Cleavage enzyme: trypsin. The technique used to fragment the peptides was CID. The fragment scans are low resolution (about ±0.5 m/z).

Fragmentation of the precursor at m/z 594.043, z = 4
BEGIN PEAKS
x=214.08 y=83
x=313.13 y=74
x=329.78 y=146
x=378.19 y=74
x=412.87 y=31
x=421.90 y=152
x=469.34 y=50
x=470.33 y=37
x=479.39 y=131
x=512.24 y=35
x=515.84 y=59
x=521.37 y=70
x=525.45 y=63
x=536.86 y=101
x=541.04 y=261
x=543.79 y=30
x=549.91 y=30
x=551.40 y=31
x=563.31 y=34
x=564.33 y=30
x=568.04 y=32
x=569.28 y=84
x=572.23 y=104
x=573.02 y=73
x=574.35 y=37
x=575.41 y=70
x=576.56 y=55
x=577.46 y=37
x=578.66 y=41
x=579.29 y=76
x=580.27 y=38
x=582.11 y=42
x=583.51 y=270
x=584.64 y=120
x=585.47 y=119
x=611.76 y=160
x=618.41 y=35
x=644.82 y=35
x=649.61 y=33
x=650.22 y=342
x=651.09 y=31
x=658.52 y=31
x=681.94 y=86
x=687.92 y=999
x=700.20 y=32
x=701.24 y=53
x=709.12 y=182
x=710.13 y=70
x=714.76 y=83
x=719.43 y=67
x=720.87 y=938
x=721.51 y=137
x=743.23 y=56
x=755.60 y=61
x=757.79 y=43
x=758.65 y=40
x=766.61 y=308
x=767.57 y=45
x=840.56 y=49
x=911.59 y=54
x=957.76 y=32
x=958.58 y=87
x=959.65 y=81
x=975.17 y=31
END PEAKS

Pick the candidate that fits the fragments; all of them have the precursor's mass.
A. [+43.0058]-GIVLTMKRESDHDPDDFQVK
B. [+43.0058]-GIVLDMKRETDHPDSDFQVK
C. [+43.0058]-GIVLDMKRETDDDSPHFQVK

Choice C, [+43.0058]-GIVLDMKRETDDDSPHFQVK.

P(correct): 90%
Matched peaks:
- 521.37: y4
- 329.78: y5++
- 421.90: y7++
- 536.86: y9++
- 644.82: y11++
- 611.76: y15+++
- 650.22: y16+++
- 687.92: y17+++
- 720.87: y18+++
- 214.08: b2
- 313.13: b3
- 541.04: b5
- 766.61: b13++
- 709.12: b12++ or y12++